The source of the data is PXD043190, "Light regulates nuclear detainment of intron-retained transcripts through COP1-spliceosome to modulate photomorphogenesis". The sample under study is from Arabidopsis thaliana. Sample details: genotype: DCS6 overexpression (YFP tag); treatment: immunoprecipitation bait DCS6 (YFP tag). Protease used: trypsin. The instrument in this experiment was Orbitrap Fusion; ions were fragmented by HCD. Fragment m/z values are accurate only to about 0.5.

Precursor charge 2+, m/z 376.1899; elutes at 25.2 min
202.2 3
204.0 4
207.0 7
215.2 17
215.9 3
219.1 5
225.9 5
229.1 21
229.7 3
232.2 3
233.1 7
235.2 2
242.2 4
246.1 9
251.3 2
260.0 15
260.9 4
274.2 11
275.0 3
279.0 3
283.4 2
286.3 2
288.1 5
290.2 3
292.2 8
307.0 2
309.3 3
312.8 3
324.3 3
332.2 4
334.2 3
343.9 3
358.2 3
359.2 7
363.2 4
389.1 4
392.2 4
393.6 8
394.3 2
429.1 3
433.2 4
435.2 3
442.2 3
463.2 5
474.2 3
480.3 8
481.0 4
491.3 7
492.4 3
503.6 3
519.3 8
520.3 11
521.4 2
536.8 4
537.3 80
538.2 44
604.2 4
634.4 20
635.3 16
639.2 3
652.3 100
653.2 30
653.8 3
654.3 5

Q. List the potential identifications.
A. VDGSFAR (confident, 99%)

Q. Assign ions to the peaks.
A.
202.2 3 ?
204.0 4 ?
207.0 7 ?
215.2 17 b2
215.9 3 ?
219.1 5 ?
225.9 5 ?
229.1 21 y2-NH3
229.7 3 ?
232.2 3 ?
233.1 7 ?
235.2 2 ?
242.2 4 ?
246.1 9 y2
251.3 2 ?
260.0 15 ?
260.9 4 ?
274.2 11 ?
275.0 3 ?
279.0 3 ?
283.4 2 ?
286.3 2 ?
288.1 5 ?
290.2 3 ?
292.2 8 ?
307.0 2 ?
309.3 3 ?
312.8 3 ?
324.3 3 ?
332.2 4 ?
334.2 3 ?
343.9 3 ?
358.2 3 ?
359.2 7 b4
363.2 4 ?
389.1 4 ?
392.2 4 ?
393.6 8 ?
394.3 2 ?
429.1 3 ?
433.2 4 ?
435.2 3 ?
442.2 3 ?
463.2 5 ?
474.2 3 ?
480.3 8 y4
481.0 4 ?
491.3 7 ?
492.4 3 ?
503.6 3 ?
519.3 8 y5-H2O
520.3 11 y5-NH3
521.4 2 y5-NH3 13C
536.8 4 ?
537.3 80 y5
538.2 44 ?
604.2 4 ?
634.4 20 y6-H2O
635.3 16 ?
639.2 3 ?
652.3 100 y6
653.2 30 y6 13C
653.8 3 ?
654.3 5 ?

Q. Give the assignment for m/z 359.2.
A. The ion at m/z 359.2 is b4, corresponding to the first 4 residues (VDGS), charge 1+.

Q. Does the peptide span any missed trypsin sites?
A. Missed sites: 0.